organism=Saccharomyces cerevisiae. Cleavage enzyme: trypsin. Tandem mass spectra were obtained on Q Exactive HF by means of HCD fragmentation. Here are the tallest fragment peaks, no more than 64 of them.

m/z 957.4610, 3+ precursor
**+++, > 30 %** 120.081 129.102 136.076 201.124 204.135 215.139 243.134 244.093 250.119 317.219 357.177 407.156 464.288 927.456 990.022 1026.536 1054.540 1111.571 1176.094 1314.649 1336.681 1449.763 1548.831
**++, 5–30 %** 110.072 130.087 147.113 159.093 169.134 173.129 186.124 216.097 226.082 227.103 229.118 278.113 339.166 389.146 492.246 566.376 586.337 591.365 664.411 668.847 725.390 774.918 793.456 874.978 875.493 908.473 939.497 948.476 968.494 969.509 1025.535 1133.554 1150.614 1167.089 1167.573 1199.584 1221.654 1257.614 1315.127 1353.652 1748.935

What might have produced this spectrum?
#1 IENYENETESLVIDANKDESIFIGK [90%]

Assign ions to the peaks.
120.081: imm F
129.102: y1-H2O
130.087: y1-NH3
136.076: imm Y
147.113: y1
173.129: internal-SL-CO
186.124: y2-H2O
201.124: internal-SL
204.135: y2
215.139: a2
216.097: internal-EN-CO
226.082: internal-EN-H2O
229.118: internal-ID
243.134: b2
244.093: internal-EN
250.119: internal-NY-CO
278.113: internal-NY
317.219: y3
339.166: b3-H2O
357.177: b3
389.146: internal-ENY-H2O
407.156: internal-ENY
464.288: y4
664.411: y6
668.847: y12++
725.390: y13++
774.918: y14++
793.456: y7
874.978: y16++
908.473: y8
939.497: y17++
990.022: y18++
1054.540: y19++
1111.571: y20++
1150.614: y10
1167.089: y21-H2O++
1167.573: y21-NH3++
1176.094: y21++
1221.654: y11
1257.614: y22++
1314.649: y23++
1336.681: y12
1353.652: b24-H2O++
1449.763: y13
1548.831: y14
1748.935: y16

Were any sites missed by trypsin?
n = 1; after K17.

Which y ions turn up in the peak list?
y1, y2, y3, y4, y6, y7, y8, y10, y11, y12, y13, y14, y16, y17, y18, y19, y20, y21, y22 and y23.

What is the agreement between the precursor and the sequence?
Calc. m/z 957.4696, error -9.0 ppm.